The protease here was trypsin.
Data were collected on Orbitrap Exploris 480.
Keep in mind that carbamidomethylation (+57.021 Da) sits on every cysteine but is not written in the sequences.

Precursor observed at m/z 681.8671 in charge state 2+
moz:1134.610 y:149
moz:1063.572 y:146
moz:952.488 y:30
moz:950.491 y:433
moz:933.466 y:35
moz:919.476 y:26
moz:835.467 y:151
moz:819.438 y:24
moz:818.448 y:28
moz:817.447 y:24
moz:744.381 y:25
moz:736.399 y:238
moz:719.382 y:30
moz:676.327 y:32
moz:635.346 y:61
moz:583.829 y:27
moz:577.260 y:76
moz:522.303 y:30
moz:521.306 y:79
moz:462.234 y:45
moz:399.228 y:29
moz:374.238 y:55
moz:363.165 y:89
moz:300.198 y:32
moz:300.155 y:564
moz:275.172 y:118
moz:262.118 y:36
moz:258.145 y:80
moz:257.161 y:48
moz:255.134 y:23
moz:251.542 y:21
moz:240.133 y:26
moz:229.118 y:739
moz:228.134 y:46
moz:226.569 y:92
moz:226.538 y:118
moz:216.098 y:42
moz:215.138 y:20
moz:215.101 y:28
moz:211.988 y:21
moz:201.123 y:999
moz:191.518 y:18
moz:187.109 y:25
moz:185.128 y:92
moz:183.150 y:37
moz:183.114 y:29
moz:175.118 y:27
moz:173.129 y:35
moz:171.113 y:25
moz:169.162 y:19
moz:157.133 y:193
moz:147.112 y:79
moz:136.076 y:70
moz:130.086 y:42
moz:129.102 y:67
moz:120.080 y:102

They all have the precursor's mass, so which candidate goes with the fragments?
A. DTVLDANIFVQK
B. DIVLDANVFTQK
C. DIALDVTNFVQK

Best fit: C
Matched b and y ions stand at 4 for A, 5 for B and 12 for C.

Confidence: 99%
Assignments: 201.123 is a(2) | 229.118 is b(2) | 300.155 is b(3) | 950.491 is y(8) | 736.399 is y(6) | 157.133 is internal IA-CO | 835.467 is y(7) | 1134.610 is y(10) | 1063.572 is y(9) | 275.172 is y(2) | 120.080 is imm(F) | 185.128 is internal IA | 363.165 is internal TNF | 258.145 is y(2)-NH3 | 521.306 is y(4) | 147.112 is y(1) | 129.102 is y(1)-H2O | 635.346 is y(5) | 374.238 is y(3) | 257.161 is y(2)-H2O | 228.134 is internal VQ | 462.234 is internal VTNF | 130.086 is y(1)-NH3 | 216.098 is internal TN | 262.118 is internal NF | 933.466 is y(8)-NH3 | 818.448 is y(7)-NH3 | 215.101 is internal DV | 187.109 is internal DV-CO | 817.447 is y(7)-H2O